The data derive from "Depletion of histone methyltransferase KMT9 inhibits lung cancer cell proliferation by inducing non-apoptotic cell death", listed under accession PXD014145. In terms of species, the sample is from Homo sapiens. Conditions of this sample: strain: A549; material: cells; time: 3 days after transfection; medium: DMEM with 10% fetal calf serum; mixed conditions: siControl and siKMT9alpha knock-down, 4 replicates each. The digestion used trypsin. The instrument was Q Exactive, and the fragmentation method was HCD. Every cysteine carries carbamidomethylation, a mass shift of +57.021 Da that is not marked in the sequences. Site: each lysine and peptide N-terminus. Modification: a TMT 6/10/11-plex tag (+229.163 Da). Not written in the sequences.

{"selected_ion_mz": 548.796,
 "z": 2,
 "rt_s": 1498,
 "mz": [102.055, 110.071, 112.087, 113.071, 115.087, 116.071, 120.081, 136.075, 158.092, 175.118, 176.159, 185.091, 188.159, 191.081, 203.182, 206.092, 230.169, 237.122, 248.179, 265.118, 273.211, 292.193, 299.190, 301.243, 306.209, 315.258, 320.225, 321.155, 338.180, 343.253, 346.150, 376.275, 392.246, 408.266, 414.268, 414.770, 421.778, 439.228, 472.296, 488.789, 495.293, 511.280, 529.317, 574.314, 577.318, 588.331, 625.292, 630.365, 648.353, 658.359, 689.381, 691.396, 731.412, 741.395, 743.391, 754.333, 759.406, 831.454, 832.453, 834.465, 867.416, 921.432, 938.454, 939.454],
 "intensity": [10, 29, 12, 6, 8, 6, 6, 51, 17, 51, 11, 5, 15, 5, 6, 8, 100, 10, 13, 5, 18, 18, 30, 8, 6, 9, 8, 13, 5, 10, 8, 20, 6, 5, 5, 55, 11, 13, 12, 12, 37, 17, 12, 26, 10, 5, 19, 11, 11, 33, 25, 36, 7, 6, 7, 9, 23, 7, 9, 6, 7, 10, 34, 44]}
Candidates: {"LEGETYR": "99%"}
Modifications: only the fixed ones | Formula: C45[13C]4H78N11[15N]O16 | Intensity explained: 40% | Protein match: Intermembrane lipid transfer protein VPS13C (VPS13C, Q709C8) | Protein positions: 3627-3633 | Precursor neutral mass: 1095.577 Da
Peak annotations: immonium E (102.055) | immonium R-NH3 (112.087) | immonium Y (136.075) | y1-NH3+ (158.092) | y1+ (175.118) | cleaved tag (230.169) | a1+ (315.258) | y2-NH3+ (321.155) | y2+ (338.180) | b1+ (343.253) | y3+ (439.228) | b2+ (472.296) | b3+ (529.317) | y5+ (625.292) | a4+ (630.365) | b4+ (658.359) | a5+ (731.412) | b5-H2O+ (741.395) | y6+ (754.333) | b5+ (759.406)